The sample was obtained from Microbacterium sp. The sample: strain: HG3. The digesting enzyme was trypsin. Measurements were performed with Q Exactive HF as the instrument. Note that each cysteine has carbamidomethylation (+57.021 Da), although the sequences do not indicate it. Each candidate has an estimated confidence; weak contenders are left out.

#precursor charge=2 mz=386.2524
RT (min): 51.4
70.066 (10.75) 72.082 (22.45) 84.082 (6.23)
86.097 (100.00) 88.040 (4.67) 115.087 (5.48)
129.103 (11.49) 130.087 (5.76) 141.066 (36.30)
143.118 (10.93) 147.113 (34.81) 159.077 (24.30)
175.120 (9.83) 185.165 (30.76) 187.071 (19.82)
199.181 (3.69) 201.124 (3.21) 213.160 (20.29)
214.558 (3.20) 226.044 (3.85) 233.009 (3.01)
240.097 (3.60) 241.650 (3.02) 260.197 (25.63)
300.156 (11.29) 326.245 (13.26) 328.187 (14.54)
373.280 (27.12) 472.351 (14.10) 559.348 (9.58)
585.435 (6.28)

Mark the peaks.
[(147.113, "y1 +K"), (260.197, "y2 +L"), (373.280, "y3 +L"), (472.351, "y4 +V"), (585.435, "y5 +L"), (187.071, "b2 +AD"), (300.156, "b3 +L"), (129.103, "y1-H2O"), (130.087, "y1-NH3"), (159.077, "a2"), (185.165, "int. LV-CO"), (213.160, "int. LV"), (326.245, "int. LVL"), (328.187, "int. DLV"), (72.082, "immonium V"), (84.082, "immonium K-NH3"), (86.097, "immonium L/I"), (88.040, "immonium D")]

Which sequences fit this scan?
* ADLVLLK - 98%

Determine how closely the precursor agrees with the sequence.
With a calculated m/z of 386.2524, the error comes to +0.1 ppm.

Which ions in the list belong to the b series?
b2 and b3.

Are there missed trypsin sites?
No, none.

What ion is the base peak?
m/z 86.097, ion immonium L/I, the immonium ion of leucine or isoleucine.